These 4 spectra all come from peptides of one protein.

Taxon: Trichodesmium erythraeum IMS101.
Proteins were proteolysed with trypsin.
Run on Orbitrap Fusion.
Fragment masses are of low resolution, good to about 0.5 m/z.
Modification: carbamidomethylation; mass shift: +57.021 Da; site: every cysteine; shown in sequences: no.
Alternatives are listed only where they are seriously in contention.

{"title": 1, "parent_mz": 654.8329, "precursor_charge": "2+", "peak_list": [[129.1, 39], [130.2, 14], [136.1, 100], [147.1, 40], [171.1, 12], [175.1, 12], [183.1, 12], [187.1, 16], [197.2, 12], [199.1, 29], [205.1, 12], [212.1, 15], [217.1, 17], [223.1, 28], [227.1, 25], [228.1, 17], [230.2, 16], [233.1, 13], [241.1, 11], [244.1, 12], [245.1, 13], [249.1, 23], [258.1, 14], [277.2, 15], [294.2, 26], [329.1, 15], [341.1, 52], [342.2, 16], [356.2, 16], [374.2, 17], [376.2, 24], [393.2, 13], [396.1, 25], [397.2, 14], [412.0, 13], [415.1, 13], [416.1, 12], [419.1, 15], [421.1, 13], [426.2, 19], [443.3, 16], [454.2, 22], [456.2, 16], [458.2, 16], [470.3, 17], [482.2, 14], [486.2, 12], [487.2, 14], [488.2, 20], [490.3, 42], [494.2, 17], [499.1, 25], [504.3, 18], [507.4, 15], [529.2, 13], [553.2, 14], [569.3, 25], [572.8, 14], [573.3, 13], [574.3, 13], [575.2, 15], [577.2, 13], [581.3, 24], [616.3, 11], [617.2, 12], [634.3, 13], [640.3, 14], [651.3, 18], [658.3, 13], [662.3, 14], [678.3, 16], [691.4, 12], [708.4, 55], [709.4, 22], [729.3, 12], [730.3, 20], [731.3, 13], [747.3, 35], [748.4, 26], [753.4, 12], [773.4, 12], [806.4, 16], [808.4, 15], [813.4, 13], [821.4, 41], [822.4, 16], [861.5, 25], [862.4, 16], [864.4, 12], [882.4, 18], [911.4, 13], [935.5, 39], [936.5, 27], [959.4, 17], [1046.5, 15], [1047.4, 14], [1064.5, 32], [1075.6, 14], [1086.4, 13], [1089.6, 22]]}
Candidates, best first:
#1 FPENIGFQTQK, probability 99%
Ion assignments:
y1-H2O	129.1
y1	147.1
a2	217.1
b2-H2O	227.1
b2	245.1
y2-NH3	258.1
b3-H2O	356.2
b3	374.2
y3	376.2
y4-NH3	487.2
b4	488.2
y4	504.3
y5-NH3	634.3
b6-H2O	640.3
y5	651.3
b6	658.3
y6	708.4
y6 iso1	709.4
y7	821.4
y7 iso1	822.4
y8	935.5
y8 iso1	936.5
y9-H2O	1046.5
y9	1064.5

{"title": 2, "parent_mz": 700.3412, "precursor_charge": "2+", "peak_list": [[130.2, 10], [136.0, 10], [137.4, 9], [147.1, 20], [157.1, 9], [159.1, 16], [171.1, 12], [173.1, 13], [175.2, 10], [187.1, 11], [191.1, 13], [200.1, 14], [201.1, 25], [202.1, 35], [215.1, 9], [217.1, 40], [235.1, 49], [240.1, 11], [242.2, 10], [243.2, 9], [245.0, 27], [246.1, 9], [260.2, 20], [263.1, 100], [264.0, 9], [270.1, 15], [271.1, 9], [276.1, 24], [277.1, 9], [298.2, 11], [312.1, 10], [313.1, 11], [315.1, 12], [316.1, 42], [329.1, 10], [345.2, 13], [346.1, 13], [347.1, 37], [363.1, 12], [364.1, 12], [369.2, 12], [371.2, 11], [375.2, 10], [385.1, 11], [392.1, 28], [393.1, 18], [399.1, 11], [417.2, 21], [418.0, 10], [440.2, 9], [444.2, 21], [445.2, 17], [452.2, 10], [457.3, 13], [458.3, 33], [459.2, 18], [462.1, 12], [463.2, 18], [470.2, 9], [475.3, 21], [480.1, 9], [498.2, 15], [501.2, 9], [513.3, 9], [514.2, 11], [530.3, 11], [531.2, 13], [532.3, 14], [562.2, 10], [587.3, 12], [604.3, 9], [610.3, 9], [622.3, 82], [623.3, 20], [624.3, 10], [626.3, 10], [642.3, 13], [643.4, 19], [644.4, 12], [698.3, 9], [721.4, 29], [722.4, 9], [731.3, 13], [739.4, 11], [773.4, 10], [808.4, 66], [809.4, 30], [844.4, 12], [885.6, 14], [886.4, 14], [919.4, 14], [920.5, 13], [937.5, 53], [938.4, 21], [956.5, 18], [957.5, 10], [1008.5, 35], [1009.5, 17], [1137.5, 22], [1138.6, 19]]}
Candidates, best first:
#1 FDEAESVFQSLK, probability 99%
Ion assignments:
y1	147.1
a2	235.1
y2-H2O	242.2
b2-H2O	245.0
y2	260.2
b2	263.1
y3	347.1
b3	392.1
y4-H2O	457.3
y4-NH3	458.3
b4	463.2
y4	475.3
y5-H2O	604.3
y5	622.3
y5 iso1	623.3
y6	721.4
y6 iso1	722.4
y7	808.4
y7 iso1	809.4
y8-H2O	919.4
y8	937.5
y8 iso1	938.4
y9	1008.5
y9 iso1	1009.5
y10	1137.5
y10 iso1	1138.6

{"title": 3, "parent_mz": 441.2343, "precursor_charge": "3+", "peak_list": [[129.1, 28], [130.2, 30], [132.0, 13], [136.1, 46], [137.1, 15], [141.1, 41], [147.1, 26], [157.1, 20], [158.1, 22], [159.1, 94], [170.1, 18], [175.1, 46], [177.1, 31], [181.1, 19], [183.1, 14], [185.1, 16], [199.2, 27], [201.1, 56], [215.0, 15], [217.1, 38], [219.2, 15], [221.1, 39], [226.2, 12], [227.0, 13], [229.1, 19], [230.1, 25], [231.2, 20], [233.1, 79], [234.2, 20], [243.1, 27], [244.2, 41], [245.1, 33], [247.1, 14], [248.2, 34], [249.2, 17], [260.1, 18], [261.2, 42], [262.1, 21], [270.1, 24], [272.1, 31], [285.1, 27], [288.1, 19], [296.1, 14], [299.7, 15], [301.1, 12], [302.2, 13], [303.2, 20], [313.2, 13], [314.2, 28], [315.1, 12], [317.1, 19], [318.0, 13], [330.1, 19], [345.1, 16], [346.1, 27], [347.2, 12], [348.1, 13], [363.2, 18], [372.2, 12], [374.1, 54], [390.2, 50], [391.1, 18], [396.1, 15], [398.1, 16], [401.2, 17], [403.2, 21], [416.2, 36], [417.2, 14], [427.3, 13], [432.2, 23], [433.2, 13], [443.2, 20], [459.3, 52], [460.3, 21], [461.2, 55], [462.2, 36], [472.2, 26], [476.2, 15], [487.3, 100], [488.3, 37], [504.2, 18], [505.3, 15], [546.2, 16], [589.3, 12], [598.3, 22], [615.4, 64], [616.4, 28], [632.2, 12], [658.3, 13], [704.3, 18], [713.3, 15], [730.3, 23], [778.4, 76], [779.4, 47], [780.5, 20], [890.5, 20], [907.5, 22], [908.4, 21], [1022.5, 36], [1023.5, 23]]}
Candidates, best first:
#1 IWDEYQALKR, probability 99%
Ion assignments:
Y immonium	136.1
y1-H2O	157.1
y1-NH3	158.1
W immonium	159.1
y1	175.1
y4++	244.2
a2	272.1
y2	303.2
y6++	390.2
y3	416.2
y3 iso1	417.2
y4	487.3
y4 iso1	488.3
y5	615.4
y5 iso1	616.4
y6	778.4
y6 iso1	779.4
y7	907.5
y8	1022.5
y8 iso1	1023.5

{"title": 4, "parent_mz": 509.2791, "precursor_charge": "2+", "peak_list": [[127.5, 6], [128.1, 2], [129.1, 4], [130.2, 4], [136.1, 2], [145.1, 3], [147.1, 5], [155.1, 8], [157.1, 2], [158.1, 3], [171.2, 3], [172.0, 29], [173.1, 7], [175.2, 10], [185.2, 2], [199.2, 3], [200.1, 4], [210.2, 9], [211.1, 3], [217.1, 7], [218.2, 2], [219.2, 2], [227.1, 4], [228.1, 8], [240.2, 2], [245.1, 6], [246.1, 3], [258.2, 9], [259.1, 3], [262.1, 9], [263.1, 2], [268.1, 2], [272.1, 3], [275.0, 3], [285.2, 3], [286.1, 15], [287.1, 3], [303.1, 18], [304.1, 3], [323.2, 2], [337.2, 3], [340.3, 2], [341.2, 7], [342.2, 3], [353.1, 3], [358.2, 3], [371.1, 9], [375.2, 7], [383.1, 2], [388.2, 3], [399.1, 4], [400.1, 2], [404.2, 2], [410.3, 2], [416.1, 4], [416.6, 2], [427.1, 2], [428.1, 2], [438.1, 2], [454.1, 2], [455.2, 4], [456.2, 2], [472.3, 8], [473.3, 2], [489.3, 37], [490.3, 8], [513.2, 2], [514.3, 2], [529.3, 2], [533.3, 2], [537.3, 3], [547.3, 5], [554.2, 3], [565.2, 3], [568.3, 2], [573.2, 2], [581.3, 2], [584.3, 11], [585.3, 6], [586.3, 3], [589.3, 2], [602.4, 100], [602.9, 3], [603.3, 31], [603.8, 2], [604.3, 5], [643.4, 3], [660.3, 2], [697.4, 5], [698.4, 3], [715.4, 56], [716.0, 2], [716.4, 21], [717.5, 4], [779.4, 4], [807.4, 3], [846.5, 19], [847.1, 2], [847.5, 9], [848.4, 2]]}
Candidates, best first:
#1 GNMLINLSR, probability 99%
Ion assignments:
b2-NH3	155.1
y1-H2O	157.1
y1-NH3	158.1
b2	172.0
y1	175.2
y2	262.1
b3-H2O	285.2
b3-NH3	286.1
b3	303.1
y3	375.2
b4-NH3	399.1
b4	416.1
y4-NH3	472.3
y4-NH3 iso1	473.3
y4	489.3
y4 iso1	490.3
b5	529.3
y5-H2O	584.3
y5	602.4
b6	643.4
y6-H2O	697.4
y6	715.4
y7	846.5

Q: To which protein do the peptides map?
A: Tetratricopeptide TPR_2 (Tery_0626, Q118K6).